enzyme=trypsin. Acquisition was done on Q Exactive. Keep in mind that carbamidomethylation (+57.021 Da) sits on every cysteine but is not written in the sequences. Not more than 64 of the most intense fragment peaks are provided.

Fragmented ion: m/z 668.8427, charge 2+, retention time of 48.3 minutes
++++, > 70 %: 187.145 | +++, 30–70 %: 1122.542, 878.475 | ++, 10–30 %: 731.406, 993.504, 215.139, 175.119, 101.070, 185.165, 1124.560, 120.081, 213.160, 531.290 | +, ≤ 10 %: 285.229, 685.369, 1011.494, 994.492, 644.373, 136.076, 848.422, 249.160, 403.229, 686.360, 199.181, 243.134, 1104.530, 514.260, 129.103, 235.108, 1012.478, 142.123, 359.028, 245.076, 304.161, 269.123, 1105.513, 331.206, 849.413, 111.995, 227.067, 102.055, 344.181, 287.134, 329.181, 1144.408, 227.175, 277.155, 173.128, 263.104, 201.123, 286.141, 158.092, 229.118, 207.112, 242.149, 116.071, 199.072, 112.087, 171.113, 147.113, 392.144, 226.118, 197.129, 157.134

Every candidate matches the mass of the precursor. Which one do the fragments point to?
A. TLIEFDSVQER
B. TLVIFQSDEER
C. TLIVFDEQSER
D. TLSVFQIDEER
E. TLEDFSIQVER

E - TLEDFSIQVER. Matched b and y ions: 5 for A, 4 for B, 4 for C, 4 for D and 11 for E.

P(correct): 0.99
Peak identities:
187.15,a2
1122.54,y9
878.48,y7
731.41,y6
993.50,y8
215.14,b2
175.12,y1
101.07,Q immonium
120.08,F immonium
531.29,y4
644.37,y5
403.23,y3
243.13,int LE
1104.53,y9-H2O
514.26,y4-NH3
235.11,int FS
245.08,int ED
304.16,y2
1105.51,y9-NH3
227.07,int ED-H2O
102.06,E immonium
344.18,b3
287.13,y2-NH3
329.18,int SIQ
173.13,int SI-CO
263.10,int DF
201.12,int SI
158.09,y1-NH3
229.12,int VE
207.11,int FS-CO
242.15,int IQ
112.09,R-NH3 immonium
392.14,int EDF
197.13,b2-H2O